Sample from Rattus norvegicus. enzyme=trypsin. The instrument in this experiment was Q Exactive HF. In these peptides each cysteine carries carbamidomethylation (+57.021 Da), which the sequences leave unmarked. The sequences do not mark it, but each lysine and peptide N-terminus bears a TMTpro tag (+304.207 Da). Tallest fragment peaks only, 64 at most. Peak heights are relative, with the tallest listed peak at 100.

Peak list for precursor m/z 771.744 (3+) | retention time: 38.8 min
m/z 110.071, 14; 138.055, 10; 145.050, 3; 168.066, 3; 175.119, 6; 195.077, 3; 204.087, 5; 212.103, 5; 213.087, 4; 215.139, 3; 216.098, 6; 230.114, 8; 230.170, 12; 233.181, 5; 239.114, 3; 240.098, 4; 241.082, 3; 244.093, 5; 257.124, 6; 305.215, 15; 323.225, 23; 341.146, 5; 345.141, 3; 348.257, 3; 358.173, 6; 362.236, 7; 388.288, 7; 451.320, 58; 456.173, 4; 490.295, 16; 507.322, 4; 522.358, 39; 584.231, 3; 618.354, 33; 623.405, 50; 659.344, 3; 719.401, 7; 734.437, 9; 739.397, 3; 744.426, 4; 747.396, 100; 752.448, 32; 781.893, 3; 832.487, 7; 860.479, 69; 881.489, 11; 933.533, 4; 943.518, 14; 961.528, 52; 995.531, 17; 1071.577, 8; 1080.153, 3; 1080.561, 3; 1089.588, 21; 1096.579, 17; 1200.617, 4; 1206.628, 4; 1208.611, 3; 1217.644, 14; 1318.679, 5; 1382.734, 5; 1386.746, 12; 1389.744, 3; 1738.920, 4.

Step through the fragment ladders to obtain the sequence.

In neutral form, the 3+ precursor at m/z 771.744 has a mass of 2312.210 Da.

The y series is read from the C-terminus and starts from water plus a proton (19.018):
y1 451.320: +432.302 = K(+304.21)
y2 522.358: +71.038 = A
y3 623.405: +101.047 = T
y4 752.448: +129.043 = E
y5 881.489: +129.041 = E
y6 995.531: +114.042 = N
y7 1096.579: +101.048 = T
Subtract the last y ion from the whole peptide (MH+): 1216.64 = an unassigned stretch

In the b series, reading runs from the N-terminus and begins at a proton (1.007):
b1 362.236: +361.229 = G with the terminal +304.21
b2 490.295: +128.059 = Q
b3 618.354: +128.059 = Q
b4 747.396: +129.042 = E
b5 860.479: +113.083 = L/I
b6 961.528: +101.049 = T
b7 1089.588: +128.060 = Q
b8 1217.644: +128.056 = Q

The matching sequence is GQQELTQQTNEETAK, which has a calculated mass of 2312.211 Da. Caveat: nothing in these steps tells L from I.

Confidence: 99%
Ions assigned: [(451.320, "y(1)"), (522.358, "y(2)"), (623.405, "y(3)"), (752.448, "y(4)"), (881.489, "y(5)"), (995.531, "y(6)"), (1096.579, "y(7)"), (362.236, "b(1)"), (490.295, "b(2)"), (618.354, "b(3)"), (747.396, "b(4)"), (860.479, "b(5)"), (961.528, "b(6)"), (1089.588, "b(7)"), (1217.644, "b(8)"), (734.437, "y(4)-H2O"), (1206.628, "y(8)-H2O"), (943.518, "b(6)-H2O"), (1071.577, "b(7)-H2O"), (1200.617, "b(8)-NH3"), (719.401, "a(4)"), (832.487, "a(5)"), (933.533, "a(6)"), (212.103, "internal TQ-H2O"), (215.139, "internal LT"), (216.098, "internal TN"), (230.114, "internal TQ"), (244.093, "internal NE"), (257.124, "internal QQ"), (345.141, "internal TNE"), (358.173, "internal TQQ"), (305.215, "intact tag")]